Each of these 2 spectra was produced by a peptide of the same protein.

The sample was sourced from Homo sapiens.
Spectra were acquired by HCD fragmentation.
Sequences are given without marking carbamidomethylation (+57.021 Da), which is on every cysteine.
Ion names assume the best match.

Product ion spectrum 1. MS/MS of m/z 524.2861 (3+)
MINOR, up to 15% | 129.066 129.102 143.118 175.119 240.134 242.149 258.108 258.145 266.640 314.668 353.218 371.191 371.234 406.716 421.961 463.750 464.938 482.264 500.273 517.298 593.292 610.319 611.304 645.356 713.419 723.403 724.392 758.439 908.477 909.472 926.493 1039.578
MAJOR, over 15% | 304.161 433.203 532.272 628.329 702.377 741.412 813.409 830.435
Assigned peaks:
ion	m/z
y(1)	175.119
y(2)	304.161
y(3)	433.203
y(4)	532.272
y(4)++	266.640
y(5)	645.356
y(6)	702.377
y(7)	830.435
b(2)	258.145
b(4)	500.273
b(5)	628.329
b(5)++	314.668
b(6)	741.412
b(8)	926.493
b(8)++	463.750
b(9)	1039.578
y(7)-NH3	813.409
y(7)-H2O++	406.716
b(2)-H2O	240.134
b(3)-H2O	353.218
b(4)-H2O	482.264
b(5)-H2O	610.319
b(5)-NH3	611.304
b(6)-H2O	723.403
b(6)-NH3	724.392
b(8)-H2O	908.477
b(8)-NH3	909.472
a(6)	713.419
internal QL	242.149
internal EQ	258.108
internal LEQ	371.191
Putative IDs:
* KELEQLQGLVEER	99%

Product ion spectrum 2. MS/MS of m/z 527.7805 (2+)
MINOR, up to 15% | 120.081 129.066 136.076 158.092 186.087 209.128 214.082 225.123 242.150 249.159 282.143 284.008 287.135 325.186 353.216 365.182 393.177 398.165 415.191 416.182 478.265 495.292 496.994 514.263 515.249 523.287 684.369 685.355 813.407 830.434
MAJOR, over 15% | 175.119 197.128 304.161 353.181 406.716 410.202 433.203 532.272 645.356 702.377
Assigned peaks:
ion	m/z
y(1)	175.119
y(2)	304.161
y(3)	433.203
y(4)	532.272
y(5)	645.356
y(6)	702.377
y(7)	830.434
b(2)	225.123
b(3)	353.181
b(4)	410.202
b(5)	523.287
y(1)-NH3	158.092
y(2)-NH3	287.135
y(3)-H2O	415.191
y(4)-H2O	514.263
y(4)-NH3	515.249
y(6)-H2O	684.369
y(6)-NH3	685.355
y(7)-NH3	813.407
y(7)-H2O++	406.716
b(4)-NH3	393.177
a(2)	197.128
a(3)	325.186
a(5)	495.292
internal QG	186.087
internal LQ	242.150
Putative IDs:
* (pyro)-QLQGLVEER	99%

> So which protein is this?
Cilia- and flagella-associated protein 119 (CFAP119, A1A4V9).

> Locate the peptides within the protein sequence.
KELEQLQGLVEER (288-300), QLQGLVEER (292-300).

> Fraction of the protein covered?
A total of 13 of 331 residues (4%).